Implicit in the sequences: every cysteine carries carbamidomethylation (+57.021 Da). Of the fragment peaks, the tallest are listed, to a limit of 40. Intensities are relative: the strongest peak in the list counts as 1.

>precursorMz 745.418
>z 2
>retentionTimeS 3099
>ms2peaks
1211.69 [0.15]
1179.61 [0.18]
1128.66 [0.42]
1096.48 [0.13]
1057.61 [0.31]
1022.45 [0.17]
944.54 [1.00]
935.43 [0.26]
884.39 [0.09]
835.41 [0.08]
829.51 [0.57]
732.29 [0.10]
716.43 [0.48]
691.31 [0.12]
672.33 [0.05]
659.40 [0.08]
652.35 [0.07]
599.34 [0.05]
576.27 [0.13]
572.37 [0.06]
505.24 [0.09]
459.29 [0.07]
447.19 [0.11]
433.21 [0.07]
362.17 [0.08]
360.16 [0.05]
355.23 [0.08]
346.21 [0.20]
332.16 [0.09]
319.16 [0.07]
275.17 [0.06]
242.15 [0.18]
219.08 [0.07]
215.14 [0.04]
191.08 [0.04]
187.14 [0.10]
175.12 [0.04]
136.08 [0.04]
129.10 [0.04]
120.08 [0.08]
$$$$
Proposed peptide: TLM[Oxidation]ALDLGSLIAGAK (prob. 99%)
Modifications: oxidation on M3
Chemical formula: C65H116N16O21S
Calculated mass: 1488.8222 Da
Cleavages seen: 11 of 14
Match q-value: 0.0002
Precursor neutral mass: 1488.821 Da
Stretches of unproven order: T1-L2, G13-K15
Peak annotations:
- y1-H2O, 129.10
- a2, 187.14
- int(M[Oxidation]A-CO), 191.08
- b2, 215.14
- int(M[Oxidation]A), 219.08
- int(IAG), 242.15
- y3, 275.17
- int(LM[Oxidation]A), 332.16
- y4, 346.21
- int(LIAG), 355.23
- b3, 362.17
- b4, 433.21
- int(M[Oxidation]ALD), 447.19
- y5, 459.29
- y6, 572.37
- y7, 659.40
- y8, 716.43
- y9, 829.51
- y10, 944.54
- y11, 1057.61
- y12, 1128.66
- y13-CH4SO, 1211.69

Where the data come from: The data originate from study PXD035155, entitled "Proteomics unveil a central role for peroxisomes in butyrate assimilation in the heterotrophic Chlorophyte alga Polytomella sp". Origin (species): Polytomella sp. SAG 198.80. Sample conditions: strain: SAG 198.80; material: cells; medium: HBP medium with butyrate (1 gC/L); time: exponential growth phase. The enzyme used for digestion was trypsin. Recorded on Q Exactive HF.